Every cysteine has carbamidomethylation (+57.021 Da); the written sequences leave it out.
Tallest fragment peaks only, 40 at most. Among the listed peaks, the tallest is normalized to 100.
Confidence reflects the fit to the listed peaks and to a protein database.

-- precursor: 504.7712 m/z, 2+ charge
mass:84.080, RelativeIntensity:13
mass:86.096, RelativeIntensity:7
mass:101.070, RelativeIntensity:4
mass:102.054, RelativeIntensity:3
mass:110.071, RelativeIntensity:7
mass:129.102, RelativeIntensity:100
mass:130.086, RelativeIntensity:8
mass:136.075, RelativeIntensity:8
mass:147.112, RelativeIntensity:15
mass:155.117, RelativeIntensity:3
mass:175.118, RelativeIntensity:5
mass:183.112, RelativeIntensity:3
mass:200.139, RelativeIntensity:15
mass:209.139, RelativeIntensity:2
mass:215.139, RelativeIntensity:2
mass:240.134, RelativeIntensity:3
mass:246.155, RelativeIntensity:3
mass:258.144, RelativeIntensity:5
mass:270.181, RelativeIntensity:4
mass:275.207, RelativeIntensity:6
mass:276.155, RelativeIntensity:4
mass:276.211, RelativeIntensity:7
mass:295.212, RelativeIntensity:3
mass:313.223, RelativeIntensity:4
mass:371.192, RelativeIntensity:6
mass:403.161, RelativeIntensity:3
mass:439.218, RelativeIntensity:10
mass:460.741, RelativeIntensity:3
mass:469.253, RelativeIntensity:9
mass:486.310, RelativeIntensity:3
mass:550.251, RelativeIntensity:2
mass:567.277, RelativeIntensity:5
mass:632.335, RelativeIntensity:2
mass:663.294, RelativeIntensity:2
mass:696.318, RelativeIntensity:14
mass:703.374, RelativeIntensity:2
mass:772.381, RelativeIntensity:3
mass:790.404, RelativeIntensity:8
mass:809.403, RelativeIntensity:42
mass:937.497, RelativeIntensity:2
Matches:
#1 AKLEQYEK 0.99
Modifications: none; Elemental formula: C45H73N11O15; Precursor error: -0.9 ppm; Explained intensity: 81%; Precursor neutral mass: 1007.528 Da
Peak identities: 84.080 = imm K-NH3; 86.096 = imm L/I; 101.070 = imm Q; 102.054 = imm E; 129.102 = y1-H2O; 130.086 = y1-NH3; 136.075 = imm Y; 147.112 = y1; 183.112 = b2-NH3; 200.139 = b2; 258.144 = y2-H2O; 276.155 = y2; 295.212 = b3-H2O; 313.223 = b3; 371.192 = int LEQ; 439.218 = y3; 460.741 = y7-NH3^2+; 469.253 = y7^2+; 550.251 = y4-NH3; 567.277 = y4; 696.318 = y5; 809.403 = y6; 937.497 = y7

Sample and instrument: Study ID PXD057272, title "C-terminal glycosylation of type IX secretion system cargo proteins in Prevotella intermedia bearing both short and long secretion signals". Sampled organism(s): Prevotella intermedia ATCC 25611 = DSM 20706. Peptides were produced with trypsin as the protease. The experiment used Orbitrap Fusion Lumos as its mass spectrometer.